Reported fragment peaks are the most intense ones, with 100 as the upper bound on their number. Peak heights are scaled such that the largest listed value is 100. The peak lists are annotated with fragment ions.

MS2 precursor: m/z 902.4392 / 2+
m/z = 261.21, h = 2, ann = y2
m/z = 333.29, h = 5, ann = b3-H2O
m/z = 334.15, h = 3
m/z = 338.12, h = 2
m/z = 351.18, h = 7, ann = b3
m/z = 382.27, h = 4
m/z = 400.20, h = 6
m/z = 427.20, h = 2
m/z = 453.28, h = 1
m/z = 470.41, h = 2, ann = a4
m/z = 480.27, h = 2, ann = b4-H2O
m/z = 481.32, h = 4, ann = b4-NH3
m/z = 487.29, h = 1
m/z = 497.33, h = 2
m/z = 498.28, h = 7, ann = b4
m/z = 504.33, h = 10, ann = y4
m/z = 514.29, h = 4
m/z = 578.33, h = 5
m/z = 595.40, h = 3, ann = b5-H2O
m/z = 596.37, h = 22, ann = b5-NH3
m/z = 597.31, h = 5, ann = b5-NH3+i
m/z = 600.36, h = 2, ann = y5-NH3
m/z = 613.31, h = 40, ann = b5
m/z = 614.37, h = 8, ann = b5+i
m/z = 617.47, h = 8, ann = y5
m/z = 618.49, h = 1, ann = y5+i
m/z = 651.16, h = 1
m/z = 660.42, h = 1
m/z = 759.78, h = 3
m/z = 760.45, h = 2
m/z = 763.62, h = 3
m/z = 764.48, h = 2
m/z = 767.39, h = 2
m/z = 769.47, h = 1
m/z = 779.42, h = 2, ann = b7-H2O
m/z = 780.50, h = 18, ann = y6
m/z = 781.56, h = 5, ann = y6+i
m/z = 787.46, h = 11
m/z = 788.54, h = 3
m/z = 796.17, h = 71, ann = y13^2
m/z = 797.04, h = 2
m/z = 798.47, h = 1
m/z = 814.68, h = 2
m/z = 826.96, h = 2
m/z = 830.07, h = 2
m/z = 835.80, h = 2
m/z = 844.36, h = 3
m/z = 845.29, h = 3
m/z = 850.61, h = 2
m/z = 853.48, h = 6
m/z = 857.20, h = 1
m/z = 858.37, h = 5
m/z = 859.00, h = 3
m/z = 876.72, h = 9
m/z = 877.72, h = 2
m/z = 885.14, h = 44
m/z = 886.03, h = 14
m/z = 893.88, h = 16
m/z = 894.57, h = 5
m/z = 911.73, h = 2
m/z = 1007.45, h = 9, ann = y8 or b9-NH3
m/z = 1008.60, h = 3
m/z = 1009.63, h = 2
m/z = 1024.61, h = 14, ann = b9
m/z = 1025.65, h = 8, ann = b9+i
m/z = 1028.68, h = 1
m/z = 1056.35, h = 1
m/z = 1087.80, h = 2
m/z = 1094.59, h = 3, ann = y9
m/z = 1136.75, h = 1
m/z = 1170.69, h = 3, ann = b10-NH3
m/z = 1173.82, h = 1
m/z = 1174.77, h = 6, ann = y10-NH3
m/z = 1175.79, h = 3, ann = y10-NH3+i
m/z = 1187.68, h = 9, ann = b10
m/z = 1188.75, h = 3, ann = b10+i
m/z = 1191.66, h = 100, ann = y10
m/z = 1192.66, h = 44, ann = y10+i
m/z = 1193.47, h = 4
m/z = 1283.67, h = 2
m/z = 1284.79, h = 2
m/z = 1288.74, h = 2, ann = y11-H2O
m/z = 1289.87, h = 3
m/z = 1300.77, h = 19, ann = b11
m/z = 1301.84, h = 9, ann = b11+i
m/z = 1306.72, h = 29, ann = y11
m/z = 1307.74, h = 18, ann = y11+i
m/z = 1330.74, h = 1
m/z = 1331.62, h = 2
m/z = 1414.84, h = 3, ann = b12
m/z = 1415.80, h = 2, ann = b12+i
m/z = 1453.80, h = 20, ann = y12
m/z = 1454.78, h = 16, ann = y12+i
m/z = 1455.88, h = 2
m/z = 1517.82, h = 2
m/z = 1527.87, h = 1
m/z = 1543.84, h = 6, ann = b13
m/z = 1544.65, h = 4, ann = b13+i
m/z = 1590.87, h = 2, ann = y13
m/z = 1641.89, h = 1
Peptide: VNHFDPSNIYINENK [firm, 99%]
Mods: none
Calculated mass: 1802.8588 Da
Explained intensity: 71%
Backbone bonds with an ion: 10 of 14
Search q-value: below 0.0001
Protein match: L-threonine dehydratase biosynthetic IlvA (ilvA, Q99SJ1)
Position in protein: 401-415
Observed mass: 1802.864 Da

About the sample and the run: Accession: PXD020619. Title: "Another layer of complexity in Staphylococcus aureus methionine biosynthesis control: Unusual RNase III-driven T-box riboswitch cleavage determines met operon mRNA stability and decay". Sample from Staphylococcus aureus subsp. aureus str. Newman. Conditions of this sample: strain: Newman; material: cells; medium: chemically defined medium without methionine; treatment: methionine addition after methionine deprivation; dose: 10 mM methionine; time: 240 min after methionine addition; method: Orbitrap Elite, label-free. The enzyme used for digestion was trypsin. Acquired with CID fragmentation. Low-resolution MS/MS; allow 0.5 m/z on fragment masses.